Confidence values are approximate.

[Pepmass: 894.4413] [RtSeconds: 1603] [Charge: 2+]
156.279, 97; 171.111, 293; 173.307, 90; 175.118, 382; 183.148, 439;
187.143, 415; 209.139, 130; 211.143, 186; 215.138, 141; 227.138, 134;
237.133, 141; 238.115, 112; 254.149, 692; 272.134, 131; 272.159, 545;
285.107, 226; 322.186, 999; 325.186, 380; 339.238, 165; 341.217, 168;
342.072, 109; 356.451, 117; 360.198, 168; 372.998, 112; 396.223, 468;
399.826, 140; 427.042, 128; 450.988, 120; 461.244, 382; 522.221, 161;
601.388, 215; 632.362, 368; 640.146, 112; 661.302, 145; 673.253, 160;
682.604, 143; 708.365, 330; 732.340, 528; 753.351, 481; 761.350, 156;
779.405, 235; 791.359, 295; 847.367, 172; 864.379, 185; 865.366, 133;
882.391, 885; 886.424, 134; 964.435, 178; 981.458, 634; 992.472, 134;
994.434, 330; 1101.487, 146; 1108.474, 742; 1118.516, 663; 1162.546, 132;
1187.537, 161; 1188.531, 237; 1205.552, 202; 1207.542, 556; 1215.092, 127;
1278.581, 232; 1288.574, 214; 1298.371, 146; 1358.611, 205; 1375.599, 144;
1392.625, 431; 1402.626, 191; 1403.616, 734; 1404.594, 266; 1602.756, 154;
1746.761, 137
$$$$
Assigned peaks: 175.118 is y1, 322.186 is y2, 325.186 is int. PIN, 339.238 is int. KPI, 396.223 is int. PINA, 661.302 is y5, 732.340 is y6, 753.351 is y13++, 847.367 is y7, 994.434 is y8, 1108.474 is y9, 1207.542 is y10, 1278.581 is y11, 1375.599 is y12-NH3, 1392.625 is y12, 1602.756 is y14
Candidates:
- GKPINAVNFDAHSDFR, probability 99%
Monoisotopic mass: 1786.8751 Da
Mass error: -3.9 ppm
Share of listed intensity explained: 32%
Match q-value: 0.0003
Protein: Arginase/agmatinase/formiminoglutamase (Fjoh_4572, A5FB51)
Position in protein: 170-185
Precursor neutral mass: 1786.868 Da

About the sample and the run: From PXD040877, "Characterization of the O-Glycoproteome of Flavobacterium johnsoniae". The sample under study is from Flavobacterium johnsoniae UW101. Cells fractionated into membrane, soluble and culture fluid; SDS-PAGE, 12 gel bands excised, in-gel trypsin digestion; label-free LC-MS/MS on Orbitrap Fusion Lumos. Conditions of this sample: strain: UW101; material: soluble fraction; extract: SDS-PAGE gel bands, trypsin digest. Cleaved with trypsin. The spectra were recorded on Orbitrap Fusion Lumos.